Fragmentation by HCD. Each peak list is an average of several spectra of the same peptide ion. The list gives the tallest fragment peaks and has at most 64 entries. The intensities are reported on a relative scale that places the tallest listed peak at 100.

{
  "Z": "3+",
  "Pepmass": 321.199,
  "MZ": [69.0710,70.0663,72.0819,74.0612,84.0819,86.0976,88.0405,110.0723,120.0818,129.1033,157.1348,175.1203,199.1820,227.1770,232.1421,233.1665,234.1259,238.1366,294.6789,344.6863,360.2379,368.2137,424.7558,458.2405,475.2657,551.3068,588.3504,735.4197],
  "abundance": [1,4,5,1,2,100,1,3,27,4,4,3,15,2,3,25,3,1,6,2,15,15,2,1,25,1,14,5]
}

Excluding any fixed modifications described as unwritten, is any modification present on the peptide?
None.

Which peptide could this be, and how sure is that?
  LIFIDKGR [very high]

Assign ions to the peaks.
K-NH3 immonium	84.0819
L/I immonium	86.0976
D immonium	88.0405
F immonium	120.0818
y1+	175.1203
a2+	199.1820
b2+	227.1770
y2+	232.1421
y4++	238.1366
y5++	294.6789
y3+	360.2379
y6++	368.2137
y7++	424.7558
y4-NH3+	458.2405
y4+	475.2657
y5+	588.3504
y6+	735.4197

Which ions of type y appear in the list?
y1, y2, y3, y4, y5, y6 and y7.